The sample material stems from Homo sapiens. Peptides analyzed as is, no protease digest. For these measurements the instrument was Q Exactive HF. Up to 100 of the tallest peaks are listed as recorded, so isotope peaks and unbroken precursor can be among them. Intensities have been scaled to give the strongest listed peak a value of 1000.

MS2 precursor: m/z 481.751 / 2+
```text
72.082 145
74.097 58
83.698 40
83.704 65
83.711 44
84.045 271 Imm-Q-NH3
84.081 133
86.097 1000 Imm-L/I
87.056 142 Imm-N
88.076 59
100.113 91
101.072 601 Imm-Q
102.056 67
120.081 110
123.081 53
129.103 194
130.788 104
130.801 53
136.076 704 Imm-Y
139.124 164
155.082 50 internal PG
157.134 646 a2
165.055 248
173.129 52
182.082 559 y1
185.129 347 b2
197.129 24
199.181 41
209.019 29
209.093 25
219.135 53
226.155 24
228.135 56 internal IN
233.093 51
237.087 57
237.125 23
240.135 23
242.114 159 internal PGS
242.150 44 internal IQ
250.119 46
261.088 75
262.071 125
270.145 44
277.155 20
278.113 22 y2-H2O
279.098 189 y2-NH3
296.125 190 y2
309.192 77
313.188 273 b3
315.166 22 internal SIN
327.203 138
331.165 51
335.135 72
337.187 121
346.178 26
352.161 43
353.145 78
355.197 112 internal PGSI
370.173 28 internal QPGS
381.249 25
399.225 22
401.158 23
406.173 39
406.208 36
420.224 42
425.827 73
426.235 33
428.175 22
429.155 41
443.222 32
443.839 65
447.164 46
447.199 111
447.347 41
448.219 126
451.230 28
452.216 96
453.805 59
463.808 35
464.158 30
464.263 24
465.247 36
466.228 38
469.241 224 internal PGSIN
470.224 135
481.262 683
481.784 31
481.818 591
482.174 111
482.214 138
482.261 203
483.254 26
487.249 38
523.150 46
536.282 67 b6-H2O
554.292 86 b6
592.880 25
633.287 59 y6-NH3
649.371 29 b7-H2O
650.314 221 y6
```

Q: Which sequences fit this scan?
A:
- AIQPGSINY - 98%

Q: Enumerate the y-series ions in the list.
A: y1, y2 and y6.

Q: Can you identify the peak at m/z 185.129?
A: m/z 185.129 = b2; the first 2 residues (AI), charge 1+.

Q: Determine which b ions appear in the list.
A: b2, b3 and b6.

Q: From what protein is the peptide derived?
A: Plastin-2 (LCP1, P13796), residues 558 to 566.